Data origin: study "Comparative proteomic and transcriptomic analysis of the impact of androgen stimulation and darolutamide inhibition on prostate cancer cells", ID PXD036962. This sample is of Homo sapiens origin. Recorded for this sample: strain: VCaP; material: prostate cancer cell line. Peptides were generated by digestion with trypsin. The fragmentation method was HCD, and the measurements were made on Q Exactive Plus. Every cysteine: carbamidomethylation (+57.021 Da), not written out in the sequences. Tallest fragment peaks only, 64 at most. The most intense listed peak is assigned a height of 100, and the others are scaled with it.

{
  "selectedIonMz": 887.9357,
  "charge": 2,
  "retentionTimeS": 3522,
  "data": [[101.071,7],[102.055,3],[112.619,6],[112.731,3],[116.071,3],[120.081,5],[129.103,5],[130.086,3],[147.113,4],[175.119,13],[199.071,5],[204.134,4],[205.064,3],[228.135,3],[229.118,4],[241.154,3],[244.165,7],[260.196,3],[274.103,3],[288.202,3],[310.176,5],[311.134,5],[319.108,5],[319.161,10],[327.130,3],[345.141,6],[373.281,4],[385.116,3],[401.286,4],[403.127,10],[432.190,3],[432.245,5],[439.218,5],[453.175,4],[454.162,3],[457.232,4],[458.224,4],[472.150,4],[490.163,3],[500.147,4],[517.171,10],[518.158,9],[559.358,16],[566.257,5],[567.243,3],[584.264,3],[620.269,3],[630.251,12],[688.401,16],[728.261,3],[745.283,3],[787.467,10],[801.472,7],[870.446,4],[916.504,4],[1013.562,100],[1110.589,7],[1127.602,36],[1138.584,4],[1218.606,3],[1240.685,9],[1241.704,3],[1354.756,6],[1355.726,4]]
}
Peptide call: ESGM[Oxidation]NLNPEVEGTLIR (prob. 0.99)
Calculated mass: 1773.8567 Da | Precursor mass error: +0.1 ppm | Share of listed intensity explained: 64% | Bonds covered: 11 of 15 | Organism: Homo sapiens | Measured neutral mass: 1773.857 Da | Order not shown by the fragments: E1-G3, M4-N5, G12-T13
What each peak is:
1013.562  y9
1127.602  y10
688.401  y6
559.358  y5
175.119  y1
630.251  b6-H2O
787.467  y7
403.127  b4-H2O
517.171  b5-H2O
518.158  b5-NH3
1240.685  y11
1110.589  y10-NH3
199.071  b2-H2O
319.108  int. GM[Oxidation]N
229.118  int. EV
916.504  y8
401.286  y3
288.202  y2
228.135  int. NL
205.064  int. GM[Oxidation]
432.190  int. GM[Oxidation]NL
584.264  b6-CH4SO
745.283  b7-NH3
274.103  b3
102.055  a1